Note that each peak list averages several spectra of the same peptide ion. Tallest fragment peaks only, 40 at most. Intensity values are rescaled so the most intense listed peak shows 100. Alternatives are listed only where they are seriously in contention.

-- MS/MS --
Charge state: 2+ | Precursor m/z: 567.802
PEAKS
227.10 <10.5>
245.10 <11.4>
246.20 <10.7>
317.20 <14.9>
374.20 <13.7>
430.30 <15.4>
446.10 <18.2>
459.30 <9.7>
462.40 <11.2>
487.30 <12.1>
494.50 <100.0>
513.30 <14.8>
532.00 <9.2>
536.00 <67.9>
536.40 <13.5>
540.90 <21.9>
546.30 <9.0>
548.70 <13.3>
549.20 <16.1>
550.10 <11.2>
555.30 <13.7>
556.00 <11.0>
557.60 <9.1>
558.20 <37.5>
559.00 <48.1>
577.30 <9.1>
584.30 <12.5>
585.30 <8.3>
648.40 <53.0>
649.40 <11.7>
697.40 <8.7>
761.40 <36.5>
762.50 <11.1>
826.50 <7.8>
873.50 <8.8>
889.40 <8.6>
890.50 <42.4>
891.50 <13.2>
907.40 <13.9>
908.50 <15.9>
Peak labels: [(227.10, "b2-H2O"), (245.10, "b2"), (246.20, "y2"), (317.20, "y3"), (374.20, "b3"), (430.30, "y4"), (459.30, "a4"), (487.30, "b4"), (494.50, "y9^2"), (559.00, "parent-H2O^2"), (577.30, "y5"), (648.40, "y6"), (649.40, "y6 M+1"), (761.40, "y7"), (762.50, "y7 M+1"), (873.50, "y8-NH3"), (889.40, "b8"), (890.50, "y8"), (891.50, "y8 M+1")]
Best candidate: FPELAM[Oxidation]IAAR
Assignment confidence: high
Modified residues: oxidation on M6
Chemical formula: C51H83N13O14S
Calculated monoisotopic mass: 1133.5903 Da
Matched intensity: 56%
Protein: Hydrolase C26A3.11 (SPAC26A3.11, Q10166)
Position in protein: 200-209
Organism: Schizosaccharomyces pombe
Residues the ladder does not order: A9-R10

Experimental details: The analysed material came from Schizosaccharomyces pombe. The fragmentation method was CID. The fragment scans are low resolution (about ±0.5 m/z).